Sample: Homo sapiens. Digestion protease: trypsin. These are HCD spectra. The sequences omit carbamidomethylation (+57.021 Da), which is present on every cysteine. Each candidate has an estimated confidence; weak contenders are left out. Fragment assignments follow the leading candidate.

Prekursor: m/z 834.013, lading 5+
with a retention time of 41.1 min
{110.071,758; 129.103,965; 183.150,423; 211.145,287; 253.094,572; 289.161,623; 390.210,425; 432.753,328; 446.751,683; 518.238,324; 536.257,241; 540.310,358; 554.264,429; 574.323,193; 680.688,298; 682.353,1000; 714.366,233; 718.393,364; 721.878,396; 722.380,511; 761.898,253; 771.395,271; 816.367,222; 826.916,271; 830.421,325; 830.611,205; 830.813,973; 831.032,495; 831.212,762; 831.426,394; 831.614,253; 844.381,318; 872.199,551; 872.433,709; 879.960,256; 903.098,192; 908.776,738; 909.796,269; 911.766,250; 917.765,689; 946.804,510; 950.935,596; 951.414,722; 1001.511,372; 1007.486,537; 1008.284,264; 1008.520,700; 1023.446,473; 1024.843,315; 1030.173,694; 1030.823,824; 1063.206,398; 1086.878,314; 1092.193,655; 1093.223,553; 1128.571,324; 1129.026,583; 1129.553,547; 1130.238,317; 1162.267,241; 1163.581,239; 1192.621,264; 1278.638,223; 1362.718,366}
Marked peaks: 289.161 [y2 +NR] | 518.238 [y4 +ND] | 1023.446 [y8] | 844.381 [y14(2+)] | 950.935 [y16(2+) +NV] | 1007.486 [y17(2+) +I] | 1278.638 [y22(2+)] | 908.776 [y24(3+) +PA] | 946.804 [y25(3+) +N] | 1030.173 [y27(3+) +SY] | 1063.206 [y28(3+) +V] | 1092.193 [y29(3+) +S] | 1162.267 [y31(3+) +PI] | 253.094 [b2 +HD] | 554.264 [b5 +TSL] | 682.353 [b6 +K] | 390.210 [b7(2+) +P] | 446.751 [b8(2+) +I] | 721.878 [b13(2+)] | 680.688 [b19(3+)] | 718.393 [b20(3+) +I] | 536.257 [b5-H2O] | 574.323 [b11-H2O(2+)] | 761.898 [b14-NH3(2+)] | 830.421 [precursor-H2O(5+)] | 830.611 [precursor-NH3(5+)] | 110.071 [immonium H] | 722.380 [b13(2+) M+1] | 830.813 [precursor-NH3(5+) M+1]
ID: HDTSLKPISVSYNPATAKEIINVGHSFHVNFEDNDNR 90%
Mods: none
Share of listed intensity explained: 48%
Species: Homo sapiens